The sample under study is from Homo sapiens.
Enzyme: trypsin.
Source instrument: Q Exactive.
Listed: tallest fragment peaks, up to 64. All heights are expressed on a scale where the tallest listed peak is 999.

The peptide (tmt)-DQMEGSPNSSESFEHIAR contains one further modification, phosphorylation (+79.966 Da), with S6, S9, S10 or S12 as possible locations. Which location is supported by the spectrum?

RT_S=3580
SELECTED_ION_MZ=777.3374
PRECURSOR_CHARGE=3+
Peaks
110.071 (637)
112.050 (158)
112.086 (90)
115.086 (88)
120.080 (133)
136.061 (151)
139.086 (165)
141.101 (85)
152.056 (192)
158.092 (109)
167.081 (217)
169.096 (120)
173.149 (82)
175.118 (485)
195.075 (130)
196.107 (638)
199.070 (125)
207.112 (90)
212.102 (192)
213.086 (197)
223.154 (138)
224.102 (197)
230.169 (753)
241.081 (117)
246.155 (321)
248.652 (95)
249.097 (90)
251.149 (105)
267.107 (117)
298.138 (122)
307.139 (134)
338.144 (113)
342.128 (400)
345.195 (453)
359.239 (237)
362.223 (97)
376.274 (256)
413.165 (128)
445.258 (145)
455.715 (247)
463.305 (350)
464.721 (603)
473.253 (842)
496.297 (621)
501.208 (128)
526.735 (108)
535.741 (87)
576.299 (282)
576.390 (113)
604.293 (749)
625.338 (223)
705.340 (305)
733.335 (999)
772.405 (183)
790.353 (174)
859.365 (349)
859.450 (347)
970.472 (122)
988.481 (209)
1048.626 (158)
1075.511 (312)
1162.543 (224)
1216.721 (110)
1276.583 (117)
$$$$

Modification at S6 explains y10+ at 1162.543 and y11+ at 1276.583; modification at S9 does not. What is seen for y9+ at 1075.511, y10+ at 1162.543 and y11+ at 1276.583 fits S6 and does not fit S10. ion(s): y8+ at 988.481, y9+ at 1075.511 and y10+ at 1162.543 | fits: S6 | does not fit: S12. So it is S6: (tmt)-DQMEGS(ph)PNSSESFEHIAR.

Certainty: confident
Assignments: 110.071 immonium H; 112.086 immonium R-NH3; 120.080 immonium F; 158.092 y1-NH3+; 175.118 y1+; 212.102 internal PN; 223.154 internal HI-CO; 230.169 whole tag; 246.155 y2+; 248.652 y4++; 249.097 internal EH-H2O; 251.149 internal HI; 267.107 internal EH; 345.195 b1+; 359.239 y3+; 445.258 a2+; 473.253 b2+; 496.297 y4+; 501.208 internal SFEH; 576.299 a3+; 604.293 b3+; 625.338 y5+; 705.340 a4+; 733.335 b4+; 772.405 y6+; 790.353 b5+; 970.472 y8-H2O+; 988.481 y8+; 1075.511 y9+; 1162.543 y10+; 1276.583 y11+